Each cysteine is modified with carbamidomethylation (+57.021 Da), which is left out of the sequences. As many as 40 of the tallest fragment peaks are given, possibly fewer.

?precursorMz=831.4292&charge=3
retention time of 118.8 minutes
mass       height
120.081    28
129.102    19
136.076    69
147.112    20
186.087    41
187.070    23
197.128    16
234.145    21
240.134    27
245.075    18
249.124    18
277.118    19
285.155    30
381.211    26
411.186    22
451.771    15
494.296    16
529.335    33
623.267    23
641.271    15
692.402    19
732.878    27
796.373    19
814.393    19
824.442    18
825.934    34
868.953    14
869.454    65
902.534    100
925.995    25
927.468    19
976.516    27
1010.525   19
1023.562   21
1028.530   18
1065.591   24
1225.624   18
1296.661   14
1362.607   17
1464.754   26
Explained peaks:
147.11  y1
529.34  y5
692.40  y6
902.53  y8
451.77  y8 2+
1065.59  y9
1225.62  y10
1296.66  y11
1464.75  y13
732.88  y13 2+
186.09  b2
814.39  b8
927.47  b9
1028.53  b10
129.10  y1-H2O
796.37  b8-H2O
1010.53  b10-H2O
240.13  internal-PAA
136.08  imm(Y)
Peptide: GQEATDIVLTPAACYPLYPTIAK 99%
Mass error: -0.4 ppm | Explained intensity: 52% | Backbone bonds with an ion: 11 of 22 | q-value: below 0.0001 | Stretches of unproven order: G1-Q2, E3-V8, P11-A12, P16-L17, P19-A22

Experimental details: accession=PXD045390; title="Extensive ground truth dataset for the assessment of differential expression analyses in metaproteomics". Proteins were subjected to digestion with trypsin. The peptide ions were fragmented by HCD; the mass spectrometer was Orbitrap Exploris 480.